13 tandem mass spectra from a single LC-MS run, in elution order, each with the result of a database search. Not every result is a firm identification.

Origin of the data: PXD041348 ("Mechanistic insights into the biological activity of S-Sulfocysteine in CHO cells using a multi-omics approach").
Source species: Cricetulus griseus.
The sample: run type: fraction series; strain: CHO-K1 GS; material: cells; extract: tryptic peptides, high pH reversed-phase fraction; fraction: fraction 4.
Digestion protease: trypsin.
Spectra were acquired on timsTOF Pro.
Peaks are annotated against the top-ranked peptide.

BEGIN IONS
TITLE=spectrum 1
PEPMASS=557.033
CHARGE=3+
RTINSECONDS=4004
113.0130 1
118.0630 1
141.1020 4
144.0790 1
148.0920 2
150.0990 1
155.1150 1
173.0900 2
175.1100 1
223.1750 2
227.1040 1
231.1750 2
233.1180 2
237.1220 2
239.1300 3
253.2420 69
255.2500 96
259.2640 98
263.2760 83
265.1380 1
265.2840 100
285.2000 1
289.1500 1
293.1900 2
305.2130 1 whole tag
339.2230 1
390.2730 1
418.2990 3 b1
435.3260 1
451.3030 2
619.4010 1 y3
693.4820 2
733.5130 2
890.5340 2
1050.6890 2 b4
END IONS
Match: [+304.2071]-IK[+304.2071]AEPAK[+304.2071]
Posterior probability: 0.85

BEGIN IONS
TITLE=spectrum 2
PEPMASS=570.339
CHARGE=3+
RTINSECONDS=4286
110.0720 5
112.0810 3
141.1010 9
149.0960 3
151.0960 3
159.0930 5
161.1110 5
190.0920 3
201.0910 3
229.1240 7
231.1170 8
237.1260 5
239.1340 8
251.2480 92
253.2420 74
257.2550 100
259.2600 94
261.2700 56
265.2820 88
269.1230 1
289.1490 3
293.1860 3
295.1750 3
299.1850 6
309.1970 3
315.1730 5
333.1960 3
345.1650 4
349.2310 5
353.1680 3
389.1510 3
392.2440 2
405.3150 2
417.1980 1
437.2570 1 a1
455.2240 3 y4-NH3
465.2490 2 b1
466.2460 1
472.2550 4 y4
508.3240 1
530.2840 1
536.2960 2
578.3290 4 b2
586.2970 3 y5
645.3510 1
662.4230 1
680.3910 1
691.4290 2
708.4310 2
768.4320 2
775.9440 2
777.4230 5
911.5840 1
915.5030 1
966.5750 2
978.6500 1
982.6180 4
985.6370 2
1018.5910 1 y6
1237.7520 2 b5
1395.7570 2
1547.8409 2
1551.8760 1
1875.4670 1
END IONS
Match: [+304.2071]-C[+57.0215]LIK[+304.2071]NPAER
Posterior probability: 0.90

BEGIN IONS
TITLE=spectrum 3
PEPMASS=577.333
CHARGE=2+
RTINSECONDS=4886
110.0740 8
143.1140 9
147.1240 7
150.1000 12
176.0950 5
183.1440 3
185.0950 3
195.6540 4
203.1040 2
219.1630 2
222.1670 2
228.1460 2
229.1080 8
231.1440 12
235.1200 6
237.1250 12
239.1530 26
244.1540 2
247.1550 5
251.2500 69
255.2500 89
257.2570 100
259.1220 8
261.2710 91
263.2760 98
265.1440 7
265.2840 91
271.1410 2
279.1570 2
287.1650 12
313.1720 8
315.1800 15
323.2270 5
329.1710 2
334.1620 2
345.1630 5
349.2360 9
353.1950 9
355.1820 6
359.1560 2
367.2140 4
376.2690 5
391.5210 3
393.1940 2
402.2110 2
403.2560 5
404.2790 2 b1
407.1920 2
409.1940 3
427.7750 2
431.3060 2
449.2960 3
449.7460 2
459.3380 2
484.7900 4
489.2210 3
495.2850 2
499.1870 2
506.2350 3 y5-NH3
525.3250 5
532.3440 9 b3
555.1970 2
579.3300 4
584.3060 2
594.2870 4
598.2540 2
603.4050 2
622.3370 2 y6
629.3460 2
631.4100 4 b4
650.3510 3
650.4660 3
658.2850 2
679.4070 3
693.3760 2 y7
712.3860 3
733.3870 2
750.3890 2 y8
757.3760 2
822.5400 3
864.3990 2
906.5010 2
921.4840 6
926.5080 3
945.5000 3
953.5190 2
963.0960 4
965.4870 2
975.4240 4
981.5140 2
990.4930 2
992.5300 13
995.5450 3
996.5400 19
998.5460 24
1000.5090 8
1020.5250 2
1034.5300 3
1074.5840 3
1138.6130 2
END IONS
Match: [+304.2071]-VGAVFGGSR
Posterior probability: 0.90

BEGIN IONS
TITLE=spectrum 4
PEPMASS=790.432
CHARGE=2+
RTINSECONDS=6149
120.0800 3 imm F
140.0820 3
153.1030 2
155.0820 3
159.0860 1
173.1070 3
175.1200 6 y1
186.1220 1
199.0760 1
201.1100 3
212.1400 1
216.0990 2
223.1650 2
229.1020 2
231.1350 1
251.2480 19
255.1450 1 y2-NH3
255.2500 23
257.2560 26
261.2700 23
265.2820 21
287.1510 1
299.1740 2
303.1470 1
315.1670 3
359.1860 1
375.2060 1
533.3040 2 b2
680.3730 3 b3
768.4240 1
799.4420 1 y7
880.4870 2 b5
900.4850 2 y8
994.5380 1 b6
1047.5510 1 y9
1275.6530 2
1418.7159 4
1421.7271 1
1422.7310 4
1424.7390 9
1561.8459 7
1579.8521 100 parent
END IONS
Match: [+304.2071]-PMFTVNTNVPR
Posterior probability: 0.90

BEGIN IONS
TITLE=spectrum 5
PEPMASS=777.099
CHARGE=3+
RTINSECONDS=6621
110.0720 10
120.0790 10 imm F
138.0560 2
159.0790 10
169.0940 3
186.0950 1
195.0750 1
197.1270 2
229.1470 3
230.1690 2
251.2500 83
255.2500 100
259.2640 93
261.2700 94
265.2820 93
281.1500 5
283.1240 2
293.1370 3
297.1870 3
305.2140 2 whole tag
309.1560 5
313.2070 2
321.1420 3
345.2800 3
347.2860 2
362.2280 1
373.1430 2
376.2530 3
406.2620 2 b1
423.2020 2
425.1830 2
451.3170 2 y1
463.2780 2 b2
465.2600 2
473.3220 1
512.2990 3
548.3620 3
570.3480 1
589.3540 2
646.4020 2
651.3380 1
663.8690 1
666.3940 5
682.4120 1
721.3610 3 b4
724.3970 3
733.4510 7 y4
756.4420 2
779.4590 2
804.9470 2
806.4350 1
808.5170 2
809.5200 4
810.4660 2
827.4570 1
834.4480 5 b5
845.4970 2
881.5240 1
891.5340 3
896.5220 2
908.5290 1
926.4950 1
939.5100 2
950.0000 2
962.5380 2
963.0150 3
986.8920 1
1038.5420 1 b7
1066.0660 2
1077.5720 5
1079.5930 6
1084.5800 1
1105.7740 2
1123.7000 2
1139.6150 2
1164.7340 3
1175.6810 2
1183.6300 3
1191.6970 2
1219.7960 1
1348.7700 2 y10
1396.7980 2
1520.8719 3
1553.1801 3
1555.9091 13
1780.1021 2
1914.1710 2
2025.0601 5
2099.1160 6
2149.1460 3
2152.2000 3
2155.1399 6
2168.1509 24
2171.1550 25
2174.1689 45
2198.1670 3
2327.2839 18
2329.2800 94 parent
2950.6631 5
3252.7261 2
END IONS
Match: [+304.2071]-TGEEIFGTIGMRPNAK[+304.2071]
Posterior probability: 0.90

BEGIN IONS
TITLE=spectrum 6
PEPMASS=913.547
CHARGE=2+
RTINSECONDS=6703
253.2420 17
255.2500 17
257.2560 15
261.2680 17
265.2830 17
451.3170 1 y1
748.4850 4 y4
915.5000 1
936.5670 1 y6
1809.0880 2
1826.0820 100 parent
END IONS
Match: [+304.2071]-ANLSSLSTPLSK[+304.2071]
Posterior probability: 0.90

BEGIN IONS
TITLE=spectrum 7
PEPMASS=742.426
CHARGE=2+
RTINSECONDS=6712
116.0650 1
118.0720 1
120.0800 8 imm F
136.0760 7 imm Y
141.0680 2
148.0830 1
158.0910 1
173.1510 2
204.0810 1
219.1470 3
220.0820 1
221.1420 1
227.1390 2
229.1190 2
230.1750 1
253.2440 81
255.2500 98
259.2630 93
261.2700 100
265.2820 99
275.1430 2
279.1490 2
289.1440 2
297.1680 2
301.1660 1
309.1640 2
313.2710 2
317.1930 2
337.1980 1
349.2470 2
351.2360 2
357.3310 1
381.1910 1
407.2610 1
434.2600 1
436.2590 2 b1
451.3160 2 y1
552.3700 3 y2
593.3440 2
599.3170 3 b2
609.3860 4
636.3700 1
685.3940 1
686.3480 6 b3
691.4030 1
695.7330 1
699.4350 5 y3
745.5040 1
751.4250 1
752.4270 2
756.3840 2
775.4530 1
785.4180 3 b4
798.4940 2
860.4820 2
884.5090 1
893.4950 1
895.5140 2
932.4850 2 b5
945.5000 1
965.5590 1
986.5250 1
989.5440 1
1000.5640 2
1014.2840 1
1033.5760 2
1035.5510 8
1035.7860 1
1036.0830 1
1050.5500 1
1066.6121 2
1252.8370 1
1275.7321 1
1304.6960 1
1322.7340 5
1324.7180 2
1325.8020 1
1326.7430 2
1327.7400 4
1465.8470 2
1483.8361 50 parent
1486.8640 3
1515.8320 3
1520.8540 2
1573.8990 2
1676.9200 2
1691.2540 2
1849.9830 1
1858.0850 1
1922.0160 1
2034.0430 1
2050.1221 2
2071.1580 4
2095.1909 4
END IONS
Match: [+304.2071]-MYSVFTK[+304.2071]
Posterior probability: 0.90

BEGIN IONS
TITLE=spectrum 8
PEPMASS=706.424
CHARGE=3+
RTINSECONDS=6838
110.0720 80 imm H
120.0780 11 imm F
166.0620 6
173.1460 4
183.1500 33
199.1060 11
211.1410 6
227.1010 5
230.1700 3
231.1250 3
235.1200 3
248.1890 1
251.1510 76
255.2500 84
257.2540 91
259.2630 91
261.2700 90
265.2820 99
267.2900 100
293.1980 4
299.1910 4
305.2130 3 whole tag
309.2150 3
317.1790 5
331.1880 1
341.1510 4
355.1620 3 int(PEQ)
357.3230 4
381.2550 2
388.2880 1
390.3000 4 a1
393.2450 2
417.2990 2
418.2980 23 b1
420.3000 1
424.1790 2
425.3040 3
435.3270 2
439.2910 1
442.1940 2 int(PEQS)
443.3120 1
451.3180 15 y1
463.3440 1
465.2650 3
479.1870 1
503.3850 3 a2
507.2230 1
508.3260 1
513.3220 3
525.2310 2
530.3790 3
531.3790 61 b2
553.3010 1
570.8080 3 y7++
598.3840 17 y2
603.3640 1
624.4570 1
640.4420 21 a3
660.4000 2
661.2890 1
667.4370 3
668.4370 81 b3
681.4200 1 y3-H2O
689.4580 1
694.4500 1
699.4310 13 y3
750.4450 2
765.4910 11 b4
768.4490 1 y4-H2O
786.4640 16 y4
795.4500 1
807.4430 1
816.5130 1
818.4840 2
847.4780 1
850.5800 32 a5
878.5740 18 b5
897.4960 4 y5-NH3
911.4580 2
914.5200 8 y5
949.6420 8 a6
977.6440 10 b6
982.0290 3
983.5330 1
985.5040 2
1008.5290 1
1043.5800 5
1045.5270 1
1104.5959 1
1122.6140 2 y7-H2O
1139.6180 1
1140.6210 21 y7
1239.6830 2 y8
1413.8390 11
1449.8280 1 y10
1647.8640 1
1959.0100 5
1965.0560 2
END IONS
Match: [+304.2071]-LLHPIVPEQSTFK[+304.2071]
Posterior probability: 0.99

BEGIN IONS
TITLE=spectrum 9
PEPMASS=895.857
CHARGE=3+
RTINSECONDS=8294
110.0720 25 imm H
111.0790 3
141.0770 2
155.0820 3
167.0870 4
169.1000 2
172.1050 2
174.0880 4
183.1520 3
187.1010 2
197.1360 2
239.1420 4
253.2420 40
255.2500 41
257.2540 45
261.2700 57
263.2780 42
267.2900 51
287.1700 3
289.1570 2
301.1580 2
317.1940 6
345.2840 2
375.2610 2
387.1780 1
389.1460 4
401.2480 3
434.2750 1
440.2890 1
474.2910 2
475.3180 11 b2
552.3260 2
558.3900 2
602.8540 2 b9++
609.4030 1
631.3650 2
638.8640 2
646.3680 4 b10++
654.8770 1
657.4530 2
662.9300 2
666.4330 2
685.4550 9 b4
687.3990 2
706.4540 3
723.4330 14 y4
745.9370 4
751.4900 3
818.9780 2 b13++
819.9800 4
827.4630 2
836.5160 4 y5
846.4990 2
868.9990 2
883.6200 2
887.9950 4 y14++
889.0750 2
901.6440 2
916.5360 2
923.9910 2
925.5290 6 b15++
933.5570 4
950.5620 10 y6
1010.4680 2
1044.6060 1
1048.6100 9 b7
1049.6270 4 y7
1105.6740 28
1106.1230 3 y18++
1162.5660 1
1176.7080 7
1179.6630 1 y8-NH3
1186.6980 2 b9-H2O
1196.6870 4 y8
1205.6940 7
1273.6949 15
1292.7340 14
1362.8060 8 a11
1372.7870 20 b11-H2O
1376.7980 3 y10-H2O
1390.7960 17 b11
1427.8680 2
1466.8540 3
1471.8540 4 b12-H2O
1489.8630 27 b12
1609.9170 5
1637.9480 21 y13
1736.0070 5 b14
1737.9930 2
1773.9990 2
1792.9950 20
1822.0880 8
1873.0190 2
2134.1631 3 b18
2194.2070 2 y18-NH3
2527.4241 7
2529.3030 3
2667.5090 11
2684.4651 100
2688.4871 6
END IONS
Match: [+304.2071]-AVPLPEHGVSVVFVNLGNTK[+304.2071]
Posterior probability: 0.99

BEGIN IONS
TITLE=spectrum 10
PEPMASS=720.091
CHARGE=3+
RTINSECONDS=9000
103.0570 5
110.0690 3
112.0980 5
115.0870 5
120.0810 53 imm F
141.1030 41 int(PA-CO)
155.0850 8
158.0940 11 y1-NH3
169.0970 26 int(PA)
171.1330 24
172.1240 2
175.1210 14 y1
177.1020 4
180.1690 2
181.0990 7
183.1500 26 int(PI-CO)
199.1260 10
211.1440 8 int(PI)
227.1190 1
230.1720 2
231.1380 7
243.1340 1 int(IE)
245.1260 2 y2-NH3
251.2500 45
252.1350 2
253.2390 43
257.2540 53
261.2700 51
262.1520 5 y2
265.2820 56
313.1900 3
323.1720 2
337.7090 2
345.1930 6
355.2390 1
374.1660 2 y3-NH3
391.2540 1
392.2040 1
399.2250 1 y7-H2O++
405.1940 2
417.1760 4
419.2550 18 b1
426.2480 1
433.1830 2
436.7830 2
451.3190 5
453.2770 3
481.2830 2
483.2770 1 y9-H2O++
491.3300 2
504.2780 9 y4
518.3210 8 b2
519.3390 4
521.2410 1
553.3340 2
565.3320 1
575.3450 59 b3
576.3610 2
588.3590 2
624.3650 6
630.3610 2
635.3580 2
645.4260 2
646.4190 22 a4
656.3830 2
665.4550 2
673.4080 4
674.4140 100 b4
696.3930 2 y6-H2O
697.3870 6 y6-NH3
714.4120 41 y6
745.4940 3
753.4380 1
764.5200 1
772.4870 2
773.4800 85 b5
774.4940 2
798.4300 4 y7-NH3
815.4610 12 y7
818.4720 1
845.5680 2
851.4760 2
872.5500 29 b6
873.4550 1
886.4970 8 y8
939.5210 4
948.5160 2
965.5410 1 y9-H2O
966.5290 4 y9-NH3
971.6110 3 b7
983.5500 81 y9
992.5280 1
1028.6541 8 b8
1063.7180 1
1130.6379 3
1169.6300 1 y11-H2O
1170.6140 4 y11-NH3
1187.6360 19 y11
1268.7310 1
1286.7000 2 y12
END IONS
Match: [+304.2071]-NVGVVVVGFPATPIIESR
Posterior probability: 0.99

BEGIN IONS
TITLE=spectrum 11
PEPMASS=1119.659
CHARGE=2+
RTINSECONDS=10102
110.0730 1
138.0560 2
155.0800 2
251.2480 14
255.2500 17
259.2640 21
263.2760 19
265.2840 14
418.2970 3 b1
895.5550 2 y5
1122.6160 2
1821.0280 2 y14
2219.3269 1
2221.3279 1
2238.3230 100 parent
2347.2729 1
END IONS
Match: [+304.2071]-IPEGTVLTLDMLTVK[+304.2071]
Posterior probability: 0.60

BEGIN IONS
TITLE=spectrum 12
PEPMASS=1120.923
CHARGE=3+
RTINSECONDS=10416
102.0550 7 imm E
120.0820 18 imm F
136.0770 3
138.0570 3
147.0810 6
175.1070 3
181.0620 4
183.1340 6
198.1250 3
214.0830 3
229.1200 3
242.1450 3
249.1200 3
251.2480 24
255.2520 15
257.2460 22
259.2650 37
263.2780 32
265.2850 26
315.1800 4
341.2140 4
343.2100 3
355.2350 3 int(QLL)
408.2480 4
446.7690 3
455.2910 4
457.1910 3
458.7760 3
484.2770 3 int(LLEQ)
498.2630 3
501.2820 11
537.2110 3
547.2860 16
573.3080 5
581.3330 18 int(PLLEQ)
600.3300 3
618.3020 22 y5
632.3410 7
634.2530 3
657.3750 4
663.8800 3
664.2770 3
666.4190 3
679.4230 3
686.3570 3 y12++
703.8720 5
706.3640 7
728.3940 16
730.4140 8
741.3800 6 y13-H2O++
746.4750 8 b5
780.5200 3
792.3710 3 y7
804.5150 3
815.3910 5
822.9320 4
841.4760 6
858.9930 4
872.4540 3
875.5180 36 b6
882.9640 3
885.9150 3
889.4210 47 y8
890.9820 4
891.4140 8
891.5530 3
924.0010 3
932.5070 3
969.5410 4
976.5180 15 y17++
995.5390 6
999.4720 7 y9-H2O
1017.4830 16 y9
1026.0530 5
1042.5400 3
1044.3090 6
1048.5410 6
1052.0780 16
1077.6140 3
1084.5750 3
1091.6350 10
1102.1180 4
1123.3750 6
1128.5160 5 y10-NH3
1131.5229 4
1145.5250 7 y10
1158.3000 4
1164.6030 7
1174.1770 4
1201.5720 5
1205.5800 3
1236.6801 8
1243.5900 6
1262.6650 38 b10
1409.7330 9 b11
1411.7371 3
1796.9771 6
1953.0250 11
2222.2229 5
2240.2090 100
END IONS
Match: [+304.2071]-ASLAVEC[+57.0215]GAVFPLLEQLLQQPSSPSC[+57.0215]VR
Posterior probability: 0.90

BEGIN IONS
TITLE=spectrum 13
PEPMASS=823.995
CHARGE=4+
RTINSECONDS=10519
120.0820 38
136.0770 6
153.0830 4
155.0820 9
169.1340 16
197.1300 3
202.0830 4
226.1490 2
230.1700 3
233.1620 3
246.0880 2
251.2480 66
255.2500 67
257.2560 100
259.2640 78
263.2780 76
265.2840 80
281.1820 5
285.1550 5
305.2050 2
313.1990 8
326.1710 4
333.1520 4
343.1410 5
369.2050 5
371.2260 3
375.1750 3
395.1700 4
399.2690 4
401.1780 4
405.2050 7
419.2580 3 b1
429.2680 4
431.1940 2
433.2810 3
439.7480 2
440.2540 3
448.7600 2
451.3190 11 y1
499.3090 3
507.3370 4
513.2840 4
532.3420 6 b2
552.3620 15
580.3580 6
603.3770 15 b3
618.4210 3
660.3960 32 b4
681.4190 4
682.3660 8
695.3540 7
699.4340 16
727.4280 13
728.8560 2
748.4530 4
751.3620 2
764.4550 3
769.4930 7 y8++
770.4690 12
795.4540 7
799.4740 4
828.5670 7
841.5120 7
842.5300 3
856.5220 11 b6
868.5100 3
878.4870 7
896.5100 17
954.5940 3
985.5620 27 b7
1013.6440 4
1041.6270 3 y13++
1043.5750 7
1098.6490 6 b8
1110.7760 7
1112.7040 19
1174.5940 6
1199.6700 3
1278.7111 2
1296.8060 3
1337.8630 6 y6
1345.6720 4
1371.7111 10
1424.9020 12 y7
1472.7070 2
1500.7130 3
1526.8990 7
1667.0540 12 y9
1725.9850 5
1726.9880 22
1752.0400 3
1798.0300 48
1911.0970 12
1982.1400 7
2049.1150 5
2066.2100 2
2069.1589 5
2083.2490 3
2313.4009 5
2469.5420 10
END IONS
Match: [+304.2071]-NLAGPVEIIGNIMEISNLLNK[+304.2071]K[+304.2071]
Posterior probability: 0.90
Probable second peptide in the scan: [+304.2071]-TEFLTFMNTELAAFTK[+304.2071], charge 3, m/z 824.78; its peaks: y3 699.4340, y4 770.4690, b4 795.4540, y5 841.5120, y6 954.5940, b6 1043.5750